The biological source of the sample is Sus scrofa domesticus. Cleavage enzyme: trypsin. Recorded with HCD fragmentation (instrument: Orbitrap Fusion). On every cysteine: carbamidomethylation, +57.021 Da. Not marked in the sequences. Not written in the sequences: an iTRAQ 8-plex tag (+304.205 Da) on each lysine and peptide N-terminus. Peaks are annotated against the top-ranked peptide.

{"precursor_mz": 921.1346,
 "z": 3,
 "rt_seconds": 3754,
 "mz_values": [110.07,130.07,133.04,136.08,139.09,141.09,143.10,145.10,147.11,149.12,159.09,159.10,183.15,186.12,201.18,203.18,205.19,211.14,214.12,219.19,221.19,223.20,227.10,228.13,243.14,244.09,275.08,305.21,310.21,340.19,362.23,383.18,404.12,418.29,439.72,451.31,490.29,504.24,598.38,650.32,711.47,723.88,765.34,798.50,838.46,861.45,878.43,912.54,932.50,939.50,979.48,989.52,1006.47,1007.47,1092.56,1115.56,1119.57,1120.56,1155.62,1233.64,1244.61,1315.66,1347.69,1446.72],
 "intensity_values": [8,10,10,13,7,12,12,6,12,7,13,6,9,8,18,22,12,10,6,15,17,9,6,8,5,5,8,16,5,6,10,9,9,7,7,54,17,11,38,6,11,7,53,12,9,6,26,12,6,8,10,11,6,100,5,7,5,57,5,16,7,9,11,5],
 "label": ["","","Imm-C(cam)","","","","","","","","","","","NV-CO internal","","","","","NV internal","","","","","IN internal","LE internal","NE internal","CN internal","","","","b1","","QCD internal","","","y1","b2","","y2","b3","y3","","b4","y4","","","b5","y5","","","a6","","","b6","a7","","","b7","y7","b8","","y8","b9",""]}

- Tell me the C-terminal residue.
  Lysine (K)

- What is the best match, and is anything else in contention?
  1) GQCDLELINVCNENSLFK (confidence 0.99)

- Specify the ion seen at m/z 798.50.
  That peak, m/z 798.50, is y4: the last 4 residues (SLFK), charge 1+.

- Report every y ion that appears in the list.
  y1, y2, y3, y4, y5, y7 and y8.